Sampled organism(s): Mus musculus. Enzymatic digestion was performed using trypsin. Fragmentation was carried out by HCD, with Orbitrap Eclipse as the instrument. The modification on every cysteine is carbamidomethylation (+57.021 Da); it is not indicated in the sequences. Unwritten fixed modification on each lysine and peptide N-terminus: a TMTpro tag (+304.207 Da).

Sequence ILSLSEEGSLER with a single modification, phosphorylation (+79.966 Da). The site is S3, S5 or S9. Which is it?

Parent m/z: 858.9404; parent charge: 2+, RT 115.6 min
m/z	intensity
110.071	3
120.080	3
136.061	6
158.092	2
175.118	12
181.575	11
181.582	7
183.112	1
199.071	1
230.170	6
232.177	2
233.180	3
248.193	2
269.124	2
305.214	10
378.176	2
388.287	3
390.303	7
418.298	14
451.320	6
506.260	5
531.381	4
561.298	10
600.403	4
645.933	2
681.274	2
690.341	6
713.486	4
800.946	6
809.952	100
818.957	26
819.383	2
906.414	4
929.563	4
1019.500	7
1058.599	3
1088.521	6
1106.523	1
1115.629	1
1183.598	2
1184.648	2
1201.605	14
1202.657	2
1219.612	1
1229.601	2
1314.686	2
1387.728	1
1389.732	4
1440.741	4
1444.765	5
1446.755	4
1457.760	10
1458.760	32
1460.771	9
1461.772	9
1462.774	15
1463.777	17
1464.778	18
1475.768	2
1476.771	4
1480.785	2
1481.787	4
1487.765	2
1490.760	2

S3 fits y8 at 906.414 and y9 at 1019.500; the alternative, S5, fails to. With the modification on S3 there is a fit to y5 at 561.298, y6 at 690.341 and y9 at 1019.500; with it on S9 there is not. site: S3 | peptide: ILS(ph)LSEEGSLER.

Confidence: 99%
Annotation: y1-NH3 = 158.09; y1 = 175.12; intact tag = 305.21; a1 = 390.30; b1 = 418.30; b2 = 531.38; y5 = 561.30; b3-H3PO4 = 600.40; y6 = 690.34; b4-H3PO4 = 713.49; p-H3PO4^2+ = 809.95; y7 = 819.38; y8 = 906.41; b6-H3PO4 = 929.56; y9 = 1019.50; b7-H3PO4 = 1058.60; y10-H3PO4 = 1088.52; b8-H3PO4 = 1115.63; y11-H3PO4 = 1201.61; b9-H3PO4 = 1202.66